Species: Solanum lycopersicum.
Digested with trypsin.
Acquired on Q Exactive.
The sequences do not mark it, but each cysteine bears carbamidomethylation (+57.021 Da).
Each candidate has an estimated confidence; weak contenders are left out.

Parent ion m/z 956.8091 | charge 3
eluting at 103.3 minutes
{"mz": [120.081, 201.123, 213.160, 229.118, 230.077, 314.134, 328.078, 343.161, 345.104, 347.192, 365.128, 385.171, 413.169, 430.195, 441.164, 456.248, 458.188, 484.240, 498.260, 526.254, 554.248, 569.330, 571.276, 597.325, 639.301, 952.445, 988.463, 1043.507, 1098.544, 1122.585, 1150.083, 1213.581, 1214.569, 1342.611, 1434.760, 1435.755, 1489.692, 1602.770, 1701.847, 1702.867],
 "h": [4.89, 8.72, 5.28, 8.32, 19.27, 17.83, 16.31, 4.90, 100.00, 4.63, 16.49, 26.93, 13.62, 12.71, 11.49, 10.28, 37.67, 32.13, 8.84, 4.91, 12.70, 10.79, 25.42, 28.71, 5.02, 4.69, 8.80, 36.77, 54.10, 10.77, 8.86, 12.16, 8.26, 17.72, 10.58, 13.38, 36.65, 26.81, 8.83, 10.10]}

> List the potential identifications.
DNDLLVLPTDAVLFEDPSFKEYAEK
Reliability: high

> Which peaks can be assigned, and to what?
345.104 = b3, 1098.544 = y9, 458.188 = b4, 1043.507 = y18^2, 1489.692 = y12, 484.240 = internal PTDAV, 597.325 = internal PTDAVL, 385.171 = internal PTDA, 1602.770 = y13, 571.276 = b5, 230.077 = b2, 314.134 = internal PTD, 1342.611 = y11, 328.078 = b3-NH3, 430.195 = a4, 554.248 = b5-NH3, 1213.581 = y10, 441.164 = b4-NH3, 456.248 = internal NDLL, 1701.847 = y14, 201.123 = internal DL-CO, 229.118 = internal DL, 213.160 = internal LV, 639.301 = y5, 343.161 = internal NDL, 120.081 = F immonium, 347.192 = y3

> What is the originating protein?
Plant heme peroxidase family profile domain-containing protein (A0A3Q7GX85), residues 287 to 311.